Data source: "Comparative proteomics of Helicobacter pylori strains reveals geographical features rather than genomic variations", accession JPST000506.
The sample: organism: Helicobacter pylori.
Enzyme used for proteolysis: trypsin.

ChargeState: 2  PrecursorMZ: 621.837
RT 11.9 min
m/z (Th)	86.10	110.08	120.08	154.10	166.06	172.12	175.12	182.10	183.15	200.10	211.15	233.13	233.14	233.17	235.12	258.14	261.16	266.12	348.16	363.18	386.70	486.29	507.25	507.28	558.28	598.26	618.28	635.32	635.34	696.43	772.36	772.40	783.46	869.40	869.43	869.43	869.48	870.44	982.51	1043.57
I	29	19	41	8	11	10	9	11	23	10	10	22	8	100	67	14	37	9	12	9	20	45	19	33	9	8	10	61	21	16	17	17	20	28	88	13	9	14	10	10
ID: LFIPHQANFR, probability 99%
Modifications: none
Molecular formula: C59H87N17O13
Intensity explained: 36%
Cleavages seen: 6 of 9
From protein: Beta-ketoacyl-[acyl-carrier-protein] synthase III (fabH, O24994)
Protein positions: 251-260
Precursor neutral mass: 1241.659 Da
Order not shown by the fragments: L1-F2, A7-F9
Marked peaks: 175.12 [y1], 233.17 [a2], 261.16 [b2], 363.18 [int(PHQ)], 386.70 [y6(2+)], 507.28 [y4], 618.28 [y5-NH3], 635.32 [y5], 772.40 [y6], 869.43 [y7], 870.44 [y7 13C], 982.51 [y8]
Looks chimeric with: QAPYSPLPIEK, 2+, precursor 621.84. Ions: 200.10 [b2], 486.29 [y4], 696.43 [y6], 783.46 [y7], 1043.57 [y9]